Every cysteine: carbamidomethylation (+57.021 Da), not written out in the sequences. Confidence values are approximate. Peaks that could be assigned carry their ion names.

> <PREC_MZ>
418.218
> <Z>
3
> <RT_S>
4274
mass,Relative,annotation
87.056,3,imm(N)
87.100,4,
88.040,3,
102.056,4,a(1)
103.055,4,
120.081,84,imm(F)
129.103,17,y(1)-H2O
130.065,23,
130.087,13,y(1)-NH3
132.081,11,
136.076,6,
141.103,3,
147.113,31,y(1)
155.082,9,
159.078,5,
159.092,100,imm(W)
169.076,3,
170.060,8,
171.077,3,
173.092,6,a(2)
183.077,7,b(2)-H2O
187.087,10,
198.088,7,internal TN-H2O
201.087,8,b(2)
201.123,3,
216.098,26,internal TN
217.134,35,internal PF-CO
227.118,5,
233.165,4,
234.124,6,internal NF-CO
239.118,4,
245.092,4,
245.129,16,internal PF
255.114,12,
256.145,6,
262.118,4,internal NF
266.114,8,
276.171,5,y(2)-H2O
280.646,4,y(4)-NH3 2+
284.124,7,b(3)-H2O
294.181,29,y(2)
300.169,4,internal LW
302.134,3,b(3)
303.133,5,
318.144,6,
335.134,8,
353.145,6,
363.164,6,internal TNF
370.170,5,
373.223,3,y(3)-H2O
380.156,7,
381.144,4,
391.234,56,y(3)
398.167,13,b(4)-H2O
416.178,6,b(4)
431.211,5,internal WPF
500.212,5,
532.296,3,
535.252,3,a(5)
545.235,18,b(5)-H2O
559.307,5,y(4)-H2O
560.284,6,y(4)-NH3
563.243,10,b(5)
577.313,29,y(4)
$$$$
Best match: EATNFLWPFK
P(correct): 99%
Modified residues: none
Monoisotopic mass: 1251.6288 Da
Bonds covered: 8 of 9
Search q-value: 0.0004
Residues whose order the peaks leave open: E1-A2

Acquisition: Protease used: trypsin. Fragmented using HCD.